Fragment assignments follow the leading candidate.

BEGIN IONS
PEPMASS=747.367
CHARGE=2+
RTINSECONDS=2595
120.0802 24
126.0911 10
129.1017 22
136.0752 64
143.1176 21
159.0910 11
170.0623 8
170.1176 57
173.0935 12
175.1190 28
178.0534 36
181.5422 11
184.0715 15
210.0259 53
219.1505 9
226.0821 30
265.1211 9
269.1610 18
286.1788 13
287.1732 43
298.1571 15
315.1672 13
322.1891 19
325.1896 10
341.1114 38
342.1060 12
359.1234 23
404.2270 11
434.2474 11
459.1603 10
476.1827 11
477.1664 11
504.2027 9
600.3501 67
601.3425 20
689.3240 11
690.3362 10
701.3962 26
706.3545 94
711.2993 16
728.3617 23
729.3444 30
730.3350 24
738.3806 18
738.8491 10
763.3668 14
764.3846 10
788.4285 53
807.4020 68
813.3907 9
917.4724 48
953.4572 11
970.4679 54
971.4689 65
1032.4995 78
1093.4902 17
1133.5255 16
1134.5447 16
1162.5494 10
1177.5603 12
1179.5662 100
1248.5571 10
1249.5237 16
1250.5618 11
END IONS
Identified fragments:
175.1190 y1 +R
404.2270 y3 +QT
600.3501 y5 +PV
701.3962 y6 +T
788.4285 y7 +S
917.4724 y8 +E
1032.4995 y9 +D
1179.5662 y10 +F
315.1672 b4
1162.5494 y10-NH3
184.0715 b3-H2O
287.1732 a4
738.8491 parent-NH3^2
325.1896 internal-PVQ
120.0802 imm F
Candidate sequences:
- GSGIFDESTPVQTR [99%]
Modified residues: none
Calculated monoisotopic mass: 1492.7158 Da
Explained intensity: 32%
Organism: Homo sapiens
Observed mass: 1492.719 Da
Probably mixed in: ENDYYTPTGEFR, charge 2, m/z 746.32; its peaks: y2 322.1891, b3 359.1234, y6 706.3545, y7 807.4020, y8 970.4679, y9 1133.5255, y10 1248.5571

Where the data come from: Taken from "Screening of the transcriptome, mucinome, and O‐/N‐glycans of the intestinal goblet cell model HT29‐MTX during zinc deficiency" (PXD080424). The sample is from Homo sapiens. Protease used: trypsin. Note that the data were acquired on Orbitrap Eclipse with HCD fragmentation.